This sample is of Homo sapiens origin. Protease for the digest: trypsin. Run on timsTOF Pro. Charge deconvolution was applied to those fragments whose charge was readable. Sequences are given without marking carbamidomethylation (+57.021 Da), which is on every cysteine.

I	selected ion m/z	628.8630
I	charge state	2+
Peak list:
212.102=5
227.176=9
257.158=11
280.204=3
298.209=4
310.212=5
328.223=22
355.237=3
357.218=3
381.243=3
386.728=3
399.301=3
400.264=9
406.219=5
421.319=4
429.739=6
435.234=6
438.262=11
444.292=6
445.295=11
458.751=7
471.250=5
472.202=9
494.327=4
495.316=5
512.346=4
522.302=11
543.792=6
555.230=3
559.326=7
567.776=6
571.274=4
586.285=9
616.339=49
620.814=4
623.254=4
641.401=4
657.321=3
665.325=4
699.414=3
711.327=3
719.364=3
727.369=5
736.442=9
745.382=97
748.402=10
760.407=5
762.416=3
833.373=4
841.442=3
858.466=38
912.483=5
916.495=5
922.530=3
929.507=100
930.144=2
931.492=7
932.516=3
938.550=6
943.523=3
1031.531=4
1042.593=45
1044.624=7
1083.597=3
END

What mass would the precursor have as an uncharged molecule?
Mass (neutral) 1255.711 Da, computed as (m/z − 1.00728) × 2.

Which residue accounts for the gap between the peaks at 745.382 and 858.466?
The gap equals 113.084 and corresponds to leucine or isoleucine (L/I), which has a residue mass of 113.084.

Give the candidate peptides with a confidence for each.
TLLALEGDGLVR
Est. probability: 99%

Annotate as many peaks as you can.
int. LL 227.176 | y2-NH3 257.158 | b3-H2O 310.212 | b3 328.223 | b4-H2O 381.243 | y8(2+) 429.739 | y4 444.292 | b5-H2O 494.327 | b5 512.346 | y5 559.326 | y6 616.339 | y7-H2O 727.369 | y7 745.382 | y8-NH3 841.442 | y8 858.466 | y9-NH3 912.483 | y9 929.507 | y10 1042.593

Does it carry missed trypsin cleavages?
Missed sites: 0.

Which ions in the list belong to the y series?
y4, y5, y6, y7, y8, y9 and y10.